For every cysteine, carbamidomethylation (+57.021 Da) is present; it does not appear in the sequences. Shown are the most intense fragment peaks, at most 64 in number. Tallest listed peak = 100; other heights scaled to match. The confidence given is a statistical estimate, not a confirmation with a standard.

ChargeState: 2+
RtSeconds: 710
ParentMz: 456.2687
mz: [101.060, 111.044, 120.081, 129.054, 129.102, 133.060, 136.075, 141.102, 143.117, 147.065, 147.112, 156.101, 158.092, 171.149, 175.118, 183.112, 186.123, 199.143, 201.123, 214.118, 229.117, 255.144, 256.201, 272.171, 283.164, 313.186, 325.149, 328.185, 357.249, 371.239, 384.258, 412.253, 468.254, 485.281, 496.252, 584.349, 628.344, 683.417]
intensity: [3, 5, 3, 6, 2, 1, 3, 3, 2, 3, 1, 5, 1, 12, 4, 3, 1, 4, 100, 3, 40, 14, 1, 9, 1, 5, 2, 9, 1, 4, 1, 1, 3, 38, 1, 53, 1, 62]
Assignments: 158.092 y1-NH3; 171.149 int VV-CO; 175.118 y1; 186.123 int VN-CO; 199.143 int VV; 201.123 a2; 214.118 int VN; 229.117 b2; 255.144 y2-NH3; 272.171 y2; 313.186 int VVN; 328.185 b3; 371.239 y3; 412.253 int VVNV; 468.254 y4-NH3; 485.281 y4; 584.349 y5; 683.417 y6
Interpretation: DIVVNVPR (0.99)
Calculated monoisotopic mass: 910.5236 Da
Intensity explained: 88%
Bond coverage: 6 of 7
From protein: Uncharacterized protein (DDB_G0273247, Q557C7)
Location: 961-968
Order not fixed by the main ion series: D1-I2

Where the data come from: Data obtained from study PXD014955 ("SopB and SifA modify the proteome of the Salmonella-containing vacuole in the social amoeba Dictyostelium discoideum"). Species listed for the study: Dictyostelium discoideum and Salmonella enterica subsp. enterica serovar Typhimurium str. 14028S. Recorded for this sample: fraction: gel slice 1. Digestion enzyme: trypsin. How were the spectra acquired? On Q Exactive, using HCD.